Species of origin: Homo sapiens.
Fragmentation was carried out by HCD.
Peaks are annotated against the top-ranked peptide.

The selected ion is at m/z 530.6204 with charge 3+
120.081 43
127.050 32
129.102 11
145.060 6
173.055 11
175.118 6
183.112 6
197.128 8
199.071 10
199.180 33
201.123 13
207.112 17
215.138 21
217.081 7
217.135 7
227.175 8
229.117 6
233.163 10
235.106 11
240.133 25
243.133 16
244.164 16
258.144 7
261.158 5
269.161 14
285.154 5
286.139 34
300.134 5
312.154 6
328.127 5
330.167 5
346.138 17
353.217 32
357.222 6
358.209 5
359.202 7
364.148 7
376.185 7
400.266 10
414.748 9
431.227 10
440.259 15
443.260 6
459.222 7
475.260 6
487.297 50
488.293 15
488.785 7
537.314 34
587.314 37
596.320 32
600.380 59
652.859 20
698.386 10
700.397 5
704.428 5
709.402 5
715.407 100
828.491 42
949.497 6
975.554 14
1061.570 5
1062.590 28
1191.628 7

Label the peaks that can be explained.
  244.164 y2
  400.266 y3
  487.297 y4
  600.380 y5
  715.407 y6
  358.209 y6 2+
  828.491 y7
  414.748 y7 2+
  975.554 y8
  1062.590 y9
  1191.628 y10
  596.320 y10 2+
  652.859 y11 2+
  709.402 y12 2+
  173.055 b2
  286.139 b3
  129.102 y1-H2O
  698.386 y6-NH3
  587.314 y10-H2O 2+
  700.397 y12-H2O 2+
  145.060 a2
  258.144 a3
  183.112 int IS-H2O
  199.071 int ES-H2O
  199.180 int LI-CO
  201.123 int IS
  207.112 int SF-CO
  215.138 int IE-CO
  217.081 int ES
  227.175 int LI
  229.117 int DL
  233.163 int FL-CO
  235.106 int SF
  243.133 int IE
  261.158 int FL
  312.154 int IES-H2O
  330.167 int IES
  346.138 int ESF-H2O
  357.222 int ISR
  364.148 int ESF
  376.185 int FLD
  120.081 F immonium

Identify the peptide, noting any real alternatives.
GDLIESFLDISRPK
Posterior probability: 0.99

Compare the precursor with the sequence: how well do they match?
Expected m/z 530.6226; deviation -4.2 ppm.

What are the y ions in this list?
y2, y3, y4, y5, y6, y7, y8, y9, y10, y11 and y12.